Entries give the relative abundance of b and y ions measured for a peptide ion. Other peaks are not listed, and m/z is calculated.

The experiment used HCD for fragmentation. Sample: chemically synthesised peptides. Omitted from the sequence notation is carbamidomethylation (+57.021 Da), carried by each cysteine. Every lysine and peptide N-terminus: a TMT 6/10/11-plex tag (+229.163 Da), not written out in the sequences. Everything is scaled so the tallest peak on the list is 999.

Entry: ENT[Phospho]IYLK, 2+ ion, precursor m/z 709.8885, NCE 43
359.213  669 = b(1)
376.276  999 = y(1)
473.256  380 = b(2)
489.360  470 = y(2)
652.423  509 = y(3)
765.507  190 = y(4)
946.521  50 = y(5)

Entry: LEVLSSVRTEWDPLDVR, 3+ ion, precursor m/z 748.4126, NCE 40
175.119  250 = y(1)
274.187  999 = y(2)
343.254  90 = b(1)
389.214  20 = y(3)
472.297  150 = b(2)
557.345  30 = b(8)(2+)
571.365  130 = b(3)
599.351  470 = y(5)
672.390  70 = b(10)(2+)
684.449  80 = b(4)
714.378  10 = y(6)
765.430  30 = b(11)(2+)
771.481  50 = b(5)
822.943  480 = b(12)(2+)
858.513  50 = b(6)
871.470  20 = b(13)(2+)
886.471  10 = y(15)(2+)
900.457  20 = y(7)
928.012  20 = b(14)(2+)
957.582  20 = b(7)
985.525  120 = b(15)(2+)
1029.500  10 = y(8)
1035.059  10 = b(16)(2+)
1130.548  30 = y(9)

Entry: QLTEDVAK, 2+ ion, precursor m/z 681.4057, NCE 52
358.229  999 = b(1)
376.276  250 = y(1)
447.313  160 = y(2)
471.313  190 = b(2)
546.381  80 = y(3)
572.361  70 = b(3)
661.408  20 = y(4)
701.403  40 = b(4)
816.430  150 = b(5)

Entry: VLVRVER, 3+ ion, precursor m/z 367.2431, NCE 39
175.119  849 = y(1)
280.169  30 = y(4)(2+)
304.162  220 = y(2)
329.239  999 = b(1)
329.703  50 = y(5)(2+)
349.250  210 = b(4)(2+)
386.245  160 = y(6)(2+)
403.230  420 = y(3)
442.323  799 = b(2)
541.391  150 = b(3)
559.331  10 = y(4)
658.399  10 = y(5)
771.484  40 = y(6)

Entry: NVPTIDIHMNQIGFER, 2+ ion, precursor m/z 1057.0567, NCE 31
175.119  180 = y(1)
344.213  689 = b(1)
443.282  999 = b(2)
508.251  90 = y(4)
560.322  30 = b(8)(2+)
621.336  40 = y(5)
641.382  80 = b(4)
682.863  30 = b(10)(2+)
746.893  80 = b(11)(2+)
754.466  60 = b(5)
803.435  30 = b(12)(2+)
835.920  100 = y(14)(2+)
863.437  40 = y(7)
869.493  340 = b(6)
885.454  50 = y(15)(2+)
982.577  90 = b(7)
994.477  80 = y(8)
1131.536  90 = y(9)
1244.620  220 = y(10)
1359.647  70 = y(11)
1670.832  140 = y(14)

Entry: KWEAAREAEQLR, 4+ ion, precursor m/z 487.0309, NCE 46
175.119  999 = y(1)
288.203  150 = y(2)
294.218  130 = b(1)(2+)
387.257  130 = b(2)(2+)
400.913  40 = b(6)(3+)
416.262  210 = y(3)
451.779  579 = b(3)(2+)
467.607  50 = b(8)(3+)
487.297  340 = b(4)(2+)
510.621  100 = b(9)(3+)
522.283  160 = y(9)(2+)
545.304  170 = y(4)
553.307  50 = b(10)(3+)
586.805  50 = y(10)(2+)
616.341  290 = y(5)
679.844  80 = y(11)(2+)
700.906  30 = b(8)(2+)
745.384  160 = y(6)
765.427  40 = b(9)(2+)